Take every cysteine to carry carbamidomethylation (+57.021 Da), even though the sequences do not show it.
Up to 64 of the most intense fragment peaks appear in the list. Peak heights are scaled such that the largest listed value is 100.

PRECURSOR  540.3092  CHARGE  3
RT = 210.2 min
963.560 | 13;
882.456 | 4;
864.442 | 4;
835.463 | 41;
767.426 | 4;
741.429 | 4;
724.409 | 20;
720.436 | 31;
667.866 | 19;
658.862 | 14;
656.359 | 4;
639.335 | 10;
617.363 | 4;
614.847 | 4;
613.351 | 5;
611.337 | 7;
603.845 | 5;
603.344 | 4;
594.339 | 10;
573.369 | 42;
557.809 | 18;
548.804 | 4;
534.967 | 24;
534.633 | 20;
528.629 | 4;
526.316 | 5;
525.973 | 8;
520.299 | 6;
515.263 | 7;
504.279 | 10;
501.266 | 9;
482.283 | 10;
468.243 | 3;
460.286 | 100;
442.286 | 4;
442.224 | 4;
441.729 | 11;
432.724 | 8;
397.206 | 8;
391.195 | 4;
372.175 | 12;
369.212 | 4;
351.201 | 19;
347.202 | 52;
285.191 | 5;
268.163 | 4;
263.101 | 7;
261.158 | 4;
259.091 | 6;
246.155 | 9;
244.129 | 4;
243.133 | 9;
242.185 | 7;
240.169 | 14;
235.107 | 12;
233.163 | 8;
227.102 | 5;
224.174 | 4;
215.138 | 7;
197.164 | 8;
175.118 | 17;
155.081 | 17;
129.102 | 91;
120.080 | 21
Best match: (+43.01)-KIEEIKDFLLTAR - secure
Elemental formula: C73H123N19O22; Calculated mass: 1617.9090 Da; Precursor error: -2.0 ppm; Explained intensity: 69%; Cleavages seen: 11 of 12; Observed mass: 1617.906 Da
Annotated peaks:
mz,ion
120.080,F immonium
175.118,y1
215.138,int. LT
233.163,int. FL-CO
235.107,int. DF-CO
242.185,int. IK
243.133,int. IE
244.129,int. KD
246.155,y2
259.091,int. EE
261.158,int. FL
263.101,int. DF
268.163,b2-NH3
285.191,b2
347.202,y3
372.175,int. IEE
391.195,int. KDF
397.206,b3-NH3
441.729,b7-NH3^2
460.286,y4
482.283,y8^2
504.279,int. IKDF
515.263,b8-NH3^2
534.633,p-NH3^3
534.967,p-NH3^3 M+1
573.369,y5
594.339,y10-H2O^2
603.344,y10^2
603.845,y10^2 M+1
639.335,b5-NH3
656.359,b5
658.862,y11-H2O^2
667.866,y11^2
720.436,y6
724.409,y12^2
767.426,b6-NH3
835.463,y7
882.456,b7-NH3
963.560,y8

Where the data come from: The specimen is from Homo sapiens. Peptides were fragmented with HCD.